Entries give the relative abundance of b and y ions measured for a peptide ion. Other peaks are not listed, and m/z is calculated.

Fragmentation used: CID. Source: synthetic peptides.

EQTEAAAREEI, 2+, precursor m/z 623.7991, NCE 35
258.108 10 b2
261.145 5 y2
359.156 3 b3
380.203 1 y7++
390.187 9 y3
429.209 1 b8++
488.199 4 b4
493.731 16 b9++
495.249 8 y9++
546.288 58 y4
558.252 100 b10++
559.236 10 b5
617.325 58 y5
688.362 61 y6
701.310 25 b7
759.400 50 y7
857.411 11 b8
888.442 15 y8
986.454 13 b9
989.490 30 y9
1115.496 4 b10
1117.548 3 y10

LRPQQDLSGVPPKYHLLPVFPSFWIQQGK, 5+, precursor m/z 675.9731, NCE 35
287.171 4 y5++
332.193 4 y3
369.698 3 b6++
380.211 16 y6++
426.240 14 b7++
453.745 10 y7++
460.251 30 y4
469.756 7 b8++
497.261 1 y8++
498.267 4 b9++
527.291 1 b14+++
545.788 14 y9++
547.801 51 b10++
573.336 59 y5
596.328 11 b11++
599.666 3 y15+++
610.672 10 b16+++
619.322 19 y10++
623.362 5 b5
644.854 25 b12++
648.367 25 b17+++
668.856 3 y11++
696.719 3 y17+++
708.902 14 b13++
713.741 29 b19+++
717.382 7 y12++
729.070 1 y18+++
738.389 3 b6
759.415 42 y6
761.421 15 y19+++
762.763 79 b20+++
773.924 4 y13++
790.433 4 b14++
794.444 15 y20+++
795.114 7 b21+++
813.451 5 y21+++
824.125 100 b22+++
830.466 5 y14++
842.462 8 y22+++
851.473 8 b7
858.963 5 b15++
873.148 73 b23+++
880.156 4 y23+++
898.996 3 y15++
906.483 11 y7
915.505 4 b16++
918.499 3 y24+++
935.174 58 b24+++
938.505 4 b8
972.047 12 b17++
972.869 11 b25+++
993.515 3 y8
995.527 4 b9
1003.871 3 y26+++
1090.568 1 y9
1093.101 1 y18++
1094.595 14 b10
1143.641 1 b20++
1192.168 4 b21++

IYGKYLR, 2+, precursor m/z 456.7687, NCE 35
175.119 6 y1
277.155 12 b2
288.203 3 y2
290.184 1 y4++
318.695 11 y5++
334.176 3 b3
400.227 75 y6++
451.266 14 y3
579.361 5 y4
625.334 1 b5
636.383 100 y5
738.419 3 b6
799.446 12 y6

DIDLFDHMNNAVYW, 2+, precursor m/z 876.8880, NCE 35
368.160 60 y2
467.229 4 y3
538.266 2 y4
643.777 8 b11++
652.309 3 y5
693.311 28 b12++
719.325 3 b6
766.352 24 y6
774.843 79 b13++
856.384 2 b7
987.424 2 b8
1101.467 4 b9
1149.478 1 y9
1215.510 5 b10
1286.547 16 b11
1296.547 1 y10
1385.615 100 b12
1548.679 8 b13

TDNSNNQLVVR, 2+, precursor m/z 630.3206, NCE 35
217.082 7 b2
274.187 97 y2
331.125 5 b3
373.256 78 y3
418.157 9 b4
465.262 1 y8++
486.340 60 y4
522.283 100 y9++
532.200 8 b5
579.797 9 y10++
614.398 28 y5
646.243 4 b6
728.441 35 y6
774.301 9 b7
842.484 37 y7
887.385 16 b8
929.516 41 y8
986.454 38 b9
1043.559 16 y9
1085.522 33 b10

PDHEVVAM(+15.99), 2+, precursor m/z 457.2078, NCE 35
166.053 54 y1
237.090 77 y2
336.159 28 y3
339.166 3 b6++
350.146 4 b3
374.685 9 b7++
408.681 2 y7++
435.227 14 y4
479.188 11 b4
564.270 3 y5
578.257 46 b5
677.325 100 b6
701.329 1 y6
748.362 64 b7

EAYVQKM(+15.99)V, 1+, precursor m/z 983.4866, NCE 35
364.150 14 b3
393.217 62 y3
463.219 30 b4
521.275 49 y4
591.277 73 b5
620.344 43 y5
719.372 60 b6
783.407 48 y6
854.444 22 y7
866.408 100 b7

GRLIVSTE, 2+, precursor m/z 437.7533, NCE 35
148.060 36 y1
214.130 5 b2
249.108 40 y2
270.187 4 b5++
327.214 10 b3
336.140 72 y3
364.227 5 b7++
409.243 3 y7++
539.366 100 b5
548.293 6 y5
626.398 36 b6
661.377 4 y6
727.446 57 b7

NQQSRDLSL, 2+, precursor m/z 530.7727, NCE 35
219.134 33 y2
243.109 16 b2
332.218 2 y3
365.167 3 b6++
371.167 9 b3
409.722 4 y7++
421.709 16 b7++
447.245 20 y4
458.199 6 b4
465.225 100 b8++
473.751 18 y8++
603.346 6 y5
614.300 8 b5
690.378 23 y6
729.327 7 b6
818.437 36 y7
842.411 65 b7
929.444 6 b8

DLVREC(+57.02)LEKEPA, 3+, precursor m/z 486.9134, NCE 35
187.108 7 y2
229.118 17 b2
316.150 1 y3
328.187 3 b3
343.690 4 y6++
387.184 6 b6++
423.705 2 y7++
444.245 18 y4
508.247 4 b8++
566.277 30 y9++
572.295 3 b9++
573.288 18 y5
613.330 2 b5
615.811 100 y10++
636.816 26 b10++
672.353 2 y11++
685.343 8 b11++
686.372 7 y6
773.361 3 b6

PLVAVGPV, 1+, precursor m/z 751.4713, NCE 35
211.144 2 b2
215.139 3 y2
272.160 8 y3
310.213 26 b3
371.229 7 y4
381.250 80 b4
442.266 17 y5
480.318 100 b5
537.340 100 b6
541.334 8 y6
634.392 8 b7

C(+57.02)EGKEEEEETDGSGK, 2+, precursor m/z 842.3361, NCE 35
290.081 11 b2
291.166 4 y3
347.102 11 b3
348.188 48 y4
463.215 13 y5
475.197 8 b4
476.199 2 y9++
564.262 33 y6
604.240 9 b5
605.241 3 y11++
669.289 8 y12++
693.305 36 y7
697.799 100 y13++
733.282 17 b6
740.773 2 b13++
762.321 10 y14++
769.283 5 b14++
822.348 33 y8
862.325 15 b7
951.390 39 y9
991.367 17 b8
1080.433 52 y10
1120.410 18 b9
1209.475 80 y11
1221.458 8 b10
1336.484 52 b11
1337.570 24 y12
1393.506 4 b12
1394.592 26 y13
1480.538 5 b13
1537.559 4 b14